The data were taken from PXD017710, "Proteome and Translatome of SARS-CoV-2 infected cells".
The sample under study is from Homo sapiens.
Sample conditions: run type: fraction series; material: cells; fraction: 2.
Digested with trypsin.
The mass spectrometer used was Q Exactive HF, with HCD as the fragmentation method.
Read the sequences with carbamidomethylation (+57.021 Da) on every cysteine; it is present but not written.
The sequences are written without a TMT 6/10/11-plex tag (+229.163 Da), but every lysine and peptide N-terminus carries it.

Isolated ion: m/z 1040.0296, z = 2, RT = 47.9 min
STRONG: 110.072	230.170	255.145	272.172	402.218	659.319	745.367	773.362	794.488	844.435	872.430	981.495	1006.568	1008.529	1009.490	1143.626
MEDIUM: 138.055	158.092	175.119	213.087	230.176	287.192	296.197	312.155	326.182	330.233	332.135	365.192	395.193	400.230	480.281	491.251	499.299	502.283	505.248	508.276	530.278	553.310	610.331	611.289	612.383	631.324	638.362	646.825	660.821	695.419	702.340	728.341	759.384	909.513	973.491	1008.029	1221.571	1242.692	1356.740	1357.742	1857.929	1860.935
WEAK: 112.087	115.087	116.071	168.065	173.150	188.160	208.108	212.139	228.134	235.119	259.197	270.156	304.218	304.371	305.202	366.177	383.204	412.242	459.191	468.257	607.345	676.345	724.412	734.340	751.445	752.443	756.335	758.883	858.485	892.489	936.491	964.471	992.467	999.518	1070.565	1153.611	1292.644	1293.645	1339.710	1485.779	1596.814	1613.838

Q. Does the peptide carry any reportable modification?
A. Yes. Present: oxidation on M11.

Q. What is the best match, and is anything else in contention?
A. GDQENVHPDVM(ox)LVQPR
How sure: very strong

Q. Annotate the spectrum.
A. H immonium = 110.072; R-NH3 immonium = 112.087; y1-NH3 = 158.092; y1 = 175.119; internal-PD = 213.087; internal-VQ = 228.134; tag ion = 230.170; internal-HP = 235.119; y2-NH3 = 255.145; a1 = 259.197; y2 = 272.172; b1 = 287.192; internal-PDV = 312.155; y3-NH3 = 383.204; y3 = 400.230; b2 = 402.218; internal-PDVM(ox) = 459.191; y4 = 499.299; a3 = 502.283; b3 = 530.278; b9++ = 611.289; y5 = 612.383; a4 = 631.324; b4 = 659.319; b10++ = 660.821; y6-CH4SO = 695.419; b11++ = 734.340; a5 = 745.367; b5-NH3 = 756.335; b5 = 773.362; y7-CH4SO = 794.488; a6 = 844.435; y7 = 858.485; b6 = 872.430; y8-CH4SO = 909.513; a7 = 981.495; b7-NH3 = 992.467; y9-CH4SO = 1006.568; precursor-CH4SO++ = 1008.029; precursor-CH4SO++ isotope = 1008.529; b7 = 1009.490; y9 = 1070.565; y10-CH4SO = 1143.626; b9 = 1221.571; y11-CH4SO = 1242.692; y12-CH4SO = 1356.740; y12-CH4SO isotope = 1357.742; y13-CH4SO = 1485.779; y14-CH4SO = 1613.838

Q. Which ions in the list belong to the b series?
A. b1, b2, b3, b4, b5, b6, b7, b9, b10 and b11.